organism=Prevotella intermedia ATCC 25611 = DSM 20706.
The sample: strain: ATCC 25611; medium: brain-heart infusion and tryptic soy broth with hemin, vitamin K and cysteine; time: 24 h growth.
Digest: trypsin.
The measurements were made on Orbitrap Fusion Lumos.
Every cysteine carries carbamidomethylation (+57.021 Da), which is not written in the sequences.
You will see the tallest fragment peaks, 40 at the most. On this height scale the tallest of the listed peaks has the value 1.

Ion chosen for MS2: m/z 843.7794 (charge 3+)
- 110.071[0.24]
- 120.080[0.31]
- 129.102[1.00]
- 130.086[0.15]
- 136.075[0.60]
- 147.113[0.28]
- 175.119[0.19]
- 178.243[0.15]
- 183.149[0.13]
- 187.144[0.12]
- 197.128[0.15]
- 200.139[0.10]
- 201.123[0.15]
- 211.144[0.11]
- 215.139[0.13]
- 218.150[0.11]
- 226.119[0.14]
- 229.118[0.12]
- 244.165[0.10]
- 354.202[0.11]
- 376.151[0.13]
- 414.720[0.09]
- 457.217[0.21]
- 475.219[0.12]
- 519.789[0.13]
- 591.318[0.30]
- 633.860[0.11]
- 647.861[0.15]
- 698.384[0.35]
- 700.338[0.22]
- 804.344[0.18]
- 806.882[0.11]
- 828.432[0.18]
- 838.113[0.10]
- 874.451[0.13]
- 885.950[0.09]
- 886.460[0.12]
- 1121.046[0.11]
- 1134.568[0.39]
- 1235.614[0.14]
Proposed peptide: RQGDKDKPLE(me)LTPYDVVDDIAK - fairly high, 90%
Mass error: +1.6 ppm | Share of listed intensity explained: 76% | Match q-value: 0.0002 | Neutral mass: 2528.316 Da | Order not shown by the fragments: R1-D4, K5-D6, P8-L9, P13-Y14, V16-I20
Annotated peaks:
- 110.071[0.24] (unknown)
- 120.080[0.31] (unknown)
- 129.102[1.00] (y1-H2O)
- 130.086[0.15] (y1-NH3)
- 136.075[0.60] (immonium Y)
- 147.113[0.28] (y1)
- 175.119[0.19] (unknown)
- 178.243[0.15] (unknown)
- 183.149[0.13] (internal-PL-CO)
- 187.144[0.12] (internal-LT-CO)
- 197.128[0.15] (internal-LT-H2O)
- 200.139[0.10] (y2-H2O)
- 201.123[0.15] (y2-NH3)
- 211.144[0.11] (internal-PL)
- 215.139[0.13] (internal-LT)
- 218.150[0.11] (y2)
- 226.119[0.14] (unknown)
- 229.118[0.12] (internal-DI)
- 244.165[0.10] (unknown)
- 354.202[0.11] (internal-PLE(me))
- 376.151[0.13] (internal-PYD)
- 414.720[0.09] (b7++)
- 457.217[0.21] (b4)
- 475.219[0.12] (internal-PYDV)
- 519.789[0.13] (b9++)
- 591.318[0.30] (b10++)
- 633.860[0.11] (unknown)
- 647.861[0.15] (b11++)
- 698.384[0.35] (b12++)
- 700.338[0.22] (b6)
- 804.344[0.18] (unknown)
- 806.882[0.11] (unknown)
- 828.432[0.18] (b7)
- 838.113[0.10] (unknown)
- 874.451[0.13] (y8)
- 885.950[0.09] (b15++)
- 886.460[0.12] (unknown)
- 1121.046[0.11] (unknown)
- 1134.568[0.39] (y10)
- 1235.614[0.14] (y11)